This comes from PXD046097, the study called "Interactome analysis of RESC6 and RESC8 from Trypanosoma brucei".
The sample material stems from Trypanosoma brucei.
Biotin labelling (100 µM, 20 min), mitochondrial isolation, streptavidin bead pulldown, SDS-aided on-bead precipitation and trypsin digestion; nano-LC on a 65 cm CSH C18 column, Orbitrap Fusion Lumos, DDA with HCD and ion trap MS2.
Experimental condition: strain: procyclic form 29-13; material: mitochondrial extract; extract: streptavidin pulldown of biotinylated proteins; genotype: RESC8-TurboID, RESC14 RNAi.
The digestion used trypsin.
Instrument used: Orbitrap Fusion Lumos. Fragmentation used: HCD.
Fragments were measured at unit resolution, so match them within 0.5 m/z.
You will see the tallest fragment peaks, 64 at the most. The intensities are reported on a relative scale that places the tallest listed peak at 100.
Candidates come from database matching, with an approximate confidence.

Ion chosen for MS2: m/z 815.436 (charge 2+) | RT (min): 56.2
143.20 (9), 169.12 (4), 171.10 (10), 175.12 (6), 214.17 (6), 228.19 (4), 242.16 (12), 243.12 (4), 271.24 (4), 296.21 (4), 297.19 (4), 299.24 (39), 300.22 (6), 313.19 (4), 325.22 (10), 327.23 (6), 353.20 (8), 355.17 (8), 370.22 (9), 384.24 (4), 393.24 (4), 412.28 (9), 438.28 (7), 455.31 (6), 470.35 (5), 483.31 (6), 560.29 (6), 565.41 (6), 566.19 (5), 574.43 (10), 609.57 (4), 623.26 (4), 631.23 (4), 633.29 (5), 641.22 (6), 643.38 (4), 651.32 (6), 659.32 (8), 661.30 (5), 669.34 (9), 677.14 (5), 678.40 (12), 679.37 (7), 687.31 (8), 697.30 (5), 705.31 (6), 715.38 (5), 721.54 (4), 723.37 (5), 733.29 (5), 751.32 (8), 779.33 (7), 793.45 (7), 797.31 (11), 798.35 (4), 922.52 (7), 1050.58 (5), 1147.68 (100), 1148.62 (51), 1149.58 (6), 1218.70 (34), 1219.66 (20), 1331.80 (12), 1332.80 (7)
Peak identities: 175.12 y1, 393.24 y3, 565.41 y5, 678.40 y6, 793.45 y7, 922.52 y8, 1050.58 y9, 1147.68 y10, 574.43 y10++, 1218.70 y11, 1331.80 y12, 171.10 b2, 299.24 b3, 412.28 b4, 483.31 b5, 228.19 y2-H2O, 143.20 a2, 271.24 a3, 384.24 a4, 455.31 a5, 1148.62 y10 13C, 1332.80 y12 13C
Leading candidate: GLQIAPQEDITAFAR (confident)
Modified residues: none
Elemental formula: C72H116N20O23
Explained intensity: 57%
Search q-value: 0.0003
Protein: DNA-directed DNA polymerase (Tb07.5F10.670, Q57UM9)
Observed mass: 1628.857 Da
Order not shown by the fragments: G1-L2, T11-A12, F13-A14